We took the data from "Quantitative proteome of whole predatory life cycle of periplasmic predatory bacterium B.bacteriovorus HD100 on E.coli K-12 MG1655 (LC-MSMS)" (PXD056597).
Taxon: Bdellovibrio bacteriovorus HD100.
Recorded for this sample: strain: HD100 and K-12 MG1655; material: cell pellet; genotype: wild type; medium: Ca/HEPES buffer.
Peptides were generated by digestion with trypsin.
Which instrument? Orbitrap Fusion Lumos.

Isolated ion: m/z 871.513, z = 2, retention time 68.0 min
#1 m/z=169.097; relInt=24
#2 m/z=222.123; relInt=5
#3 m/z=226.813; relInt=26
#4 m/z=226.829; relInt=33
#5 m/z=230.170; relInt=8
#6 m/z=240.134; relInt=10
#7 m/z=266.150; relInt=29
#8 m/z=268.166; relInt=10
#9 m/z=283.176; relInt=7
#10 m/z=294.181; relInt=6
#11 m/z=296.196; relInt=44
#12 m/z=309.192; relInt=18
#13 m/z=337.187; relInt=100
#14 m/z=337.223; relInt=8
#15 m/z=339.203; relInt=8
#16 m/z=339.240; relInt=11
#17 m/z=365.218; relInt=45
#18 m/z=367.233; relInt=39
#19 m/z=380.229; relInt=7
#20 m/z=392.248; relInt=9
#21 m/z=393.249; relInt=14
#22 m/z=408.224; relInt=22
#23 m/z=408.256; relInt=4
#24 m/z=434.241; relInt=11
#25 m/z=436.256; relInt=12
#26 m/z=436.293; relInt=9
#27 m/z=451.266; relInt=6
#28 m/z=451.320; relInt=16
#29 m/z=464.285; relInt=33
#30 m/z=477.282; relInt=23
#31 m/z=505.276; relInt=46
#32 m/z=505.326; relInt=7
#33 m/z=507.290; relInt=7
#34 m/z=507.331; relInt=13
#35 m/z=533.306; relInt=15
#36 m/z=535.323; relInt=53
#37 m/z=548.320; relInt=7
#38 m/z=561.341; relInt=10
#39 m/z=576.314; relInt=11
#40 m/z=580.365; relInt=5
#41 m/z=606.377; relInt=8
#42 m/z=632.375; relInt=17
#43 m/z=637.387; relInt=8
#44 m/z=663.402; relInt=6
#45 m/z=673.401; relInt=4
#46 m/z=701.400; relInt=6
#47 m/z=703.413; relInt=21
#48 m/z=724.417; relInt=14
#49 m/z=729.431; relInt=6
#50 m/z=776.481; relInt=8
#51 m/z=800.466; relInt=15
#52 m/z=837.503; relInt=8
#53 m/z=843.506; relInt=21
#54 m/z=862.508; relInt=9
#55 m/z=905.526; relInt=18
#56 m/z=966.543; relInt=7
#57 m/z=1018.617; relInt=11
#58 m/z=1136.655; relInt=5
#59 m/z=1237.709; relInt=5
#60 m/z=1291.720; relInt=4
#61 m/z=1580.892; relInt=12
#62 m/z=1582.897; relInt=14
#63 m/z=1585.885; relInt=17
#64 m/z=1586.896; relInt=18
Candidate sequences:
1. [TMTpro]-SITGLELSGEK[TMTpro] (85%)
2. something unlisted (15%)
PTMs: a TMTpro tag on the N-terminus and a TMTpro tag on K11
Formula: C64[13C]14H134N14[15N]4O25
Theoretical neutral mass: 1741.0119 Da
Matched intensity: 14%
Bonds covered: 10 of 10
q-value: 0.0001
Protein match: Uncharacterized protein (Bd1948, Q6MLQ9)
Neutral mass: 1741.011 Da
Order not fixed by the main ion series: none
Ions assigned:
b6	905.526
y1	451.320
y4	724.417
b7	1018.617
b1	392.248
precursor-H2O 2+	862.508
y3	637.387
b3	606.377
y5	837.503
b5	776.481
b2	505.326
y6	966.543
b4	663.402
y8	1136.655
y2	580.365
y9	1237.709
b10	1291.720